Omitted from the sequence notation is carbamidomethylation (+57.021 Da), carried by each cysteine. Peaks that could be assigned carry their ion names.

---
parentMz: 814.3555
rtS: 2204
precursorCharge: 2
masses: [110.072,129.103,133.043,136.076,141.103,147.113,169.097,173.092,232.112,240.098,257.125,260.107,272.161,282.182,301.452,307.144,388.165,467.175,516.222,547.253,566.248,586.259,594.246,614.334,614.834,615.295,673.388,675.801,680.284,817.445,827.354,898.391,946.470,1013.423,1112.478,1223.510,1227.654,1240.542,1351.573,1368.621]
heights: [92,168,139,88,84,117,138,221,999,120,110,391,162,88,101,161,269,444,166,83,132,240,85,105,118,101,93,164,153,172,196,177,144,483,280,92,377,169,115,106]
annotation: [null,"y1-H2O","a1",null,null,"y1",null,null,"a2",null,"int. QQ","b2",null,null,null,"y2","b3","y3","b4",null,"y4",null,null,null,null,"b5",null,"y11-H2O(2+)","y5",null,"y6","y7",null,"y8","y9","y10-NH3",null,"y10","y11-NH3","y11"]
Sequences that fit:
1) CVQQVDAFNVCCK	very strong
Modifications: only the fixed ones
Molecular formula: C66H106N20O22S3
Intensity explained: 67%
Cleavages seen: 11 of 12
Residues whose order the peaks leave open: C1-V2
Probably mixed in: TAVEPALEGSPTAGSLK (2+, m/z 814.43): b2 173.09, b3 272.16, y7 673.39, y9 817.45, y13 1227.65

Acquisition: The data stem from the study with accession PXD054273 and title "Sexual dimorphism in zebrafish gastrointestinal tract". Taxonomy: Danio rerio. Conditions of this sample: material: gastrointestinal tract. Cleaved with trypsin. Measured on Q Exactive HF (HCD).